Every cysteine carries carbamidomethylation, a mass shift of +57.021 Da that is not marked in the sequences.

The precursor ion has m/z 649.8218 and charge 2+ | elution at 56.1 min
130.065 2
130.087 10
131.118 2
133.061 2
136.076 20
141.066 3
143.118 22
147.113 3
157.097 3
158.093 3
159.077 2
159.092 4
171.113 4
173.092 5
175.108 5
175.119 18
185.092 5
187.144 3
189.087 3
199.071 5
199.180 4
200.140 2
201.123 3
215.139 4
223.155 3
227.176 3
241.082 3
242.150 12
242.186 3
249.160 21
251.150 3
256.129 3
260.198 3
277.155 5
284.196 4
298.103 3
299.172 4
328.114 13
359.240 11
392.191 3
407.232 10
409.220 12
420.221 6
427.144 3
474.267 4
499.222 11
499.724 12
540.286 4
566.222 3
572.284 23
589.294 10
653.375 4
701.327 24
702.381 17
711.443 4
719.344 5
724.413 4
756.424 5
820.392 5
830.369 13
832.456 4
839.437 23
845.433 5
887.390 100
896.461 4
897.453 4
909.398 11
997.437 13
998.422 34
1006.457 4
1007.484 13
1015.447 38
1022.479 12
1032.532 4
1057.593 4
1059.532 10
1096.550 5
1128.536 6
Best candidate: GLIQGEEYSFR
P(correct): 99%
PTMs: none
Precursor mass error: -0.9 ppm
Cleavages seen: 8 of 10
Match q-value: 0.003
Taxon: Mus musculus
Measured neutral mass: 1297.629 Da
Peptide ends: one end was not made by the enzyme
Order taken from the database: G1-L2, S9-F10
Fragment annotation: 175.119 (y(1)), 409.220 (y(3)), 572.284 (y(4)), 701.327 (y(5)), 830.369 (y(6)), 887.390 (y(7)), 1015.447 (y(8)), 1128.536 (y(9)), 171.113 (b(2)), 284.196 (b(3)), 158.093 (y(1)-NH3), 392.191 (y(3)-NH3), 997.437 (y(8)-H2O), 998.422 (y(8)-NH3), 499.222 (y(8)-H2O(2+)), 143.118 (a(2)), 199.180 (LI-CO internal), 227.176 (LI internal), 242.150 (IQ internal), 299.172 (IQG internal), 136.076 (imm. Y), 499.724 (y(8)-H2O(2+)+i)

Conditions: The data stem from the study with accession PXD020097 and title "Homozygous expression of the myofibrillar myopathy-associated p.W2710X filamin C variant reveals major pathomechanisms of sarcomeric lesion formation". The sample originates from Mus musculus. The sample: material: soleus muscle fiber sarcoplasm, laser-microdissected; extract: tryptic digest. Digestion was done with trypsin. Acquired on Q Exactive.